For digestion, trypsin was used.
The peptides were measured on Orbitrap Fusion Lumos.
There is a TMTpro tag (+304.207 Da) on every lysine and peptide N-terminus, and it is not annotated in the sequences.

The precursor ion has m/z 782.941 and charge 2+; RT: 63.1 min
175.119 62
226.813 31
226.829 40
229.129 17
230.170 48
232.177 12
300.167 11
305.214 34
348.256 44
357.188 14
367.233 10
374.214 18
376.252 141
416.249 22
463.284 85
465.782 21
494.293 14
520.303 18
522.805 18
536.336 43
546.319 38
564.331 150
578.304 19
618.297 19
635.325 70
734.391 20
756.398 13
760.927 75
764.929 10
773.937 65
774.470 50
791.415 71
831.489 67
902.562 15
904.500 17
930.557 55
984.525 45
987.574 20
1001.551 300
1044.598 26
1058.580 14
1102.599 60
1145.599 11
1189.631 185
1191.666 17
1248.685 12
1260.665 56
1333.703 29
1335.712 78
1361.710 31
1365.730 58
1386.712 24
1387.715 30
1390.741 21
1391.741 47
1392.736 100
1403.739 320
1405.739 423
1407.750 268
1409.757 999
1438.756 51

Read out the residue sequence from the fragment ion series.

A precursor at m/z 782.941 with charge 2+ means a neutral mass of 1563.867 Da.

y ladder, read from the C-terminal end, beginning with water plus a proton (19.018):
y1 175.119: +156.101 = R
y? 374.214: +199.095 = a gap (could be A + Q, in either order)
y? 578.304: +204.090 = a gap (could be F + G, in either order)
y? 635.325: +57.021 = G
y? 734.391: +99.066 = V
y? 791.415: +57.024 = G
y? 904.500: +113.085 = L/I
y? 1001.551: +97.051 = P
y? 1102.599: +101.048 = T
y? 1189.631: +87.032 = S
Beyond the last y ion, up to the whole peptide (MH+): 375.24 = A with the terminal +304.21

Reading from the N-terminal end, the b series starts at a proton (1.007):
b1 376.252: +375.245 = A with the terminal +304.21
b2 463.284: +87.032 = S
b3 564.331: +101.047 = T
b5 774.470: +210.139 = a gap (could be L/I + P, in either order)
b6 831.489: +57.019 = G
b7 930.557: +99.068 = V
b8 987.574: +57.017 = G
b9 1044.598: +57.024 = G
b10 1191.666: +147.068 = F
b11 1248.685: +57.019 = G
How far from the last b ion to MH+ minus water? 298.18 = a stretch of undetermined residues

From b 1248.685, y 175.119 and the neutral mass: 142.08 = maybe A + A

Together the steps give ASTPLGVGGFG(142.08 Da)R, with each open stretch written as its mass. Mass does not tell L from I, so L stands for either.

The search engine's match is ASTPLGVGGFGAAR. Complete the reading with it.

142.08 Da is AA, whose residues add up to 142.074.
Calculated mass 1563.869 Da; observed 1563.867 Da.

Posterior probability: 99%
Fragment matches:
1001.551	y11+
1189.631	y13+
564.331	b3+
376.252	b1+
463.284	b2+
791.415	y9+
635.325	y7+
831.489	b6+
773.937	precursor-H2O++
175.119	y1+
1102.599	y12+
930.557	b7+
774.470	b5+
984.525	y11-NH3+
348.256	a1+
536.336	a3+
546.319	b3-H2O+
305.214	whole tag
1044.598	b9+
987.574	b8+
734.391	y8+
618.297	y7-NH3+
578.304	y6+
374.214	y4+
904.500	y10+
229.129	y2-NH3+
1191.666	b10+
902.562	a7+
357.188	y4-NH3+
1248.685	b11+
300.167	y3-NH3+
367.233	int(PLGV)